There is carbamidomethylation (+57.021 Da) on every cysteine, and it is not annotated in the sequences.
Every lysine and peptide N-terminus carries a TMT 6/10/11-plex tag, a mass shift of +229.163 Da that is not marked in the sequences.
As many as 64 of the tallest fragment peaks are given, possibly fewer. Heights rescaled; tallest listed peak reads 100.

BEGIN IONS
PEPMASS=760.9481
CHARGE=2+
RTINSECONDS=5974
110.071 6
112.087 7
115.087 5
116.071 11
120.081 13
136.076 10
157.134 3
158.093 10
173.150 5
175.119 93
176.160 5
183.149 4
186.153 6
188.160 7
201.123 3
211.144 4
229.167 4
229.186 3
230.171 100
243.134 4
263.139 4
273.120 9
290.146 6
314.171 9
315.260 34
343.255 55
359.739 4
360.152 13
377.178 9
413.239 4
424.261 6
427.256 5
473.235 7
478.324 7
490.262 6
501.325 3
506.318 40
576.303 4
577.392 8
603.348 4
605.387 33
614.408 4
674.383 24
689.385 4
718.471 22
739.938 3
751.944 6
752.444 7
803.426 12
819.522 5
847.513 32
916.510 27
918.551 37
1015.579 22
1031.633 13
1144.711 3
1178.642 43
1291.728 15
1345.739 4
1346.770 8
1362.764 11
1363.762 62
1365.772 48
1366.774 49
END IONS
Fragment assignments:
175.119 → y1+
290.146 → y2+
377.178 → y3+
490.262 → y4+
603.348 → y5+
674.383 → y6+
803.426 → y7+
916.510 → y8+
1015.579 → y9+
1178.642 → y10+
343.255 → b1+
506.318 → b2+
605.387 → b3+
718.471 → b4+
847.513 → b5+
918.551 → b6+
1031.633 → b7+
1144.711 → b8+
1346.770 → b10+
158.093 → y1-NH3+
273.120 → y2-NH3+
360.152 → y3-NH3+
473.235 → y4-NH3+
315.260 → a1+
478.324 → a2+
577.392 → a3+
819.522 → a5+
751.944 → prec-H2O++
201.123 → internal LS
243.134 → internal LE
263.139 → internal YV
314.171 → internal LEA
413.239 → internal VLEA
427.256 → internal LEAI
112.087 → imm. R-NH3
136.076 → imm. Y
230.171 → cleaved tag
752.444 → prec-H2O++ M+1
Best hit: LYVLEAILSDR, probability 0.99
Modifications: only the fixed ones; Theoretical neutral mass: 1519.8813 Da; Precursor error: +0.2 ppm; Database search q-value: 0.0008; Protein: Malonyl CoA-acyl carrier protein transacylase (Synpcc7942_1456, Q31N83); Residues: 64-74; Cleavage: one end was not made by the enzyme; Order not fixed by the main ion series: none

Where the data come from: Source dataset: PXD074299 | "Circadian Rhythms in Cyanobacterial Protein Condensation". Material from Synechococcus elongatus PCC 7942 = FACHB-805 was analysed. The sample: strain: PCC 7942; time: dawn; extract: soluble supernatant fraction. Digestion enzyme: trypsin. Recorded with HCD fragmentation (instrument: Orbitrap Fusion Lumos).